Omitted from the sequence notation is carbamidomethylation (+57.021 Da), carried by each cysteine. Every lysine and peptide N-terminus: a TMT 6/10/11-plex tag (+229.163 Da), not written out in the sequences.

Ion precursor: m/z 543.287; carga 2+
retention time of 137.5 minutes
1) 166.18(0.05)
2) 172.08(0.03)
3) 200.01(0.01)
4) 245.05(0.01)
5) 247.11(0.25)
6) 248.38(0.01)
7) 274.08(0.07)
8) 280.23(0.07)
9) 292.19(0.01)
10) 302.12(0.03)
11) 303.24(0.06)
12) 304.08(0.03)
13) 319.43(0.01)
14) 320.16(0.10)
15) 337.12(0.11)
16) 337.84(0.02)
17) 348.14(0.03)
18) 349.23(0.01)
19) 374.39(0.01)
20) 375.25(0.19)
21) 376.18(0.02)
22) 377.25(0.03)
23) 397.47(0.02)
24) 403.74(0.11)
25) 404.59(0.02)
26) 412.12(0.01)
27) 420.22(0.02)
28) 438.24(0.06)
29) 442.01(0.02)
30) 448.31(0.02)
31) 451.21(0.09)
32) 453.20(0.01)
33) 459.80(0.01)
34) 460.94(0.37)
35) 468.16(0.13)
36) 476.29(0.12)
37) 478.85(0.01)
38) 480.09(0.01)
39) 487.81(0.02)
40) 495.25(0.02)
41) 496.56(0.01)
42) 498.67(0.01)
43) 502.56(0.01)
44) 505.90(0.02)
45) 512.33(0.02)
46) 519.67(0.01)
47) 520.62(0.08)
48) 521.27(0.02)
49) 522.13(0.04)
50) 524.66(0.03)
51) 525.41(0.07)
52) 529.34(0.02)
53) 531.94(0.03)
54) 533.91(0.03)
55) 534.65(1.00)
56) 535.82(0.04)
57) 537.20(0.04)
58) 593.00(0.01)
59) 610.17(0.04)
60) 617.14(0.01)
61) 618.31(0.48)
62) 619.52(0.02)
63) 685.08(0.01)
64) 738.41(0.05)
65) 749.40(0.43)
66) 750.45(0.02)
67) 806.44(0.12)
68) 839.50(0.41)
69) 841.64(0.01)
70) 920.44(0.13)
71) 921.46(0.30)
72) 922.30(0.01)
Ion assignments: 166.18: y1 | 280.23: y2 | 320.16: y3-NH3 | 337.12: y3 | 377.25: b1 | 451.21: y4-NH3 | 468.16: y4 | 476.29: b2 | 521.27: y5-H2O | 522.13: y5-NH3 | 534.65: precursor-H2O^2 | 610.17: y6 | 618.31: b4 | 749.40: b5 | 750.45: b5+i | 806.44: b6 | 920.44: b7
Best candidate: FVAAMGNF (confidence 99%)
Modified residues: only the fixed ones | Molecular formula: C48[13C]4H77N10[15N]O12S | Species: Paratrimastix pyriformis | Measured neutral mass: 1084.559 Da

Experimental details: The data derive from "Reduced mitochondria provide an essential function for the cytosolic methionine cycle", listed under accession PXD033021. Organism(s): Paratrimastix pyriformis. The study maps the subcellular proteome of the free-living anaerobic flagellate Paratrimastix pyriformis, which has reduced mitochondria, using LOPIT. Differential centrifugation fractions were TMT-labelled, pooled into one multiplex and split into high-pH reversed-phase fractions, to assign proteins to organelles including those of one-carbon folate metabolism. Conditions of this sample: material: cells; tmt channels: differential centrifugation subcellular fractions (LOPIT). The protein sample was treated with trypsin for digestion. Recorded with CID fragmentation (instrument: Orbitrap Fusion). MS2 resolution: low (0.5 m/z tolerance).